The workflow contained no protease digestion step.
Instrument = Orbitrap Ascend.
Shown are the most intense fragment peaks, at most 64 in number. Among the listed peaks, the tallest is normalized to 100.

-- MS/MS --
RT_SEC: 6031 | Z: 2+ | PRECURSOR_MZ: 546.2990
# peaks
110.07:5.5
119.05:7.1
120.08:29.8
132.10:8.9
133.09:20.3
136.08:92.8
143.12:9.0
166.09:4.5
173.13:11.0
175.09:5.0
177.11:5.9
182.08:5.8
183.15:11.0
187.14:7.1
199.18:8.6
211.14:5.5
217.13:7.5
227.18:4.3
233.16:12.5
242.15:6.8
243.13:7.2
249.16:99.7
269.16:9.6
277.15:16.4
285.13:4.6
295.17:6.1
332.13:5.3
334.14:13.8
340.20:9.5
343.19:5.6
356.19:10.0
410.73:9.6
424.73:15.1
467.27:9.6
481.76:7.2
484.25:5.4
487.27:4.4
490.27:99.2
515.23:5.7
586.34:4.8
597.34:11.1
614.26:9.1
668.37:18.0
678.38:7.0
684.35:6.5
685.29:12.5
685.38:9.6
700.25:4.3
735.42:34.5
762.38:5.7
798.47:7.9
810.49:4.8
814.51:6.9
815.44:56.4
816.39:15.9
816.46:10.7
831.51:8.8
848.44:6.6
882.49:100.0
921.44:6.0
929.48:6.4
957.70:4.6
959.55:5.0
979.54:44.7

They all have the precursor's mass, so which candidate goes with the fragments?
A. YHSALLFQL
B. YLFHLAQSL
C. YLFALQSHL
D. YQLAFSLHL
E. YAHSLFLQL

It is C, YLFALQSHL. Tally of matched b and y ions: 3 for A, 4 for B, 8 for C, 2 for D and 1 for E.

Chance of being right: 99%
Assigned peaks: 132.10 (y1), 269.16 (y2), 356.19 (y3), 484.25 (y4), 597.34 (y5), 668.37 (y6), 815.44 (y7), 277.15 (b2), 249.16 (a2), 110.07 (H immonium), 120.08 (F immonium), 136.08 (Y immonium)
Probable co-eluting peptide: YIDDVFHAL/2 at m/z 546.77, with 340.20 (y3), 487.27 (y4), 586.34 (y5), 816.39 (y7)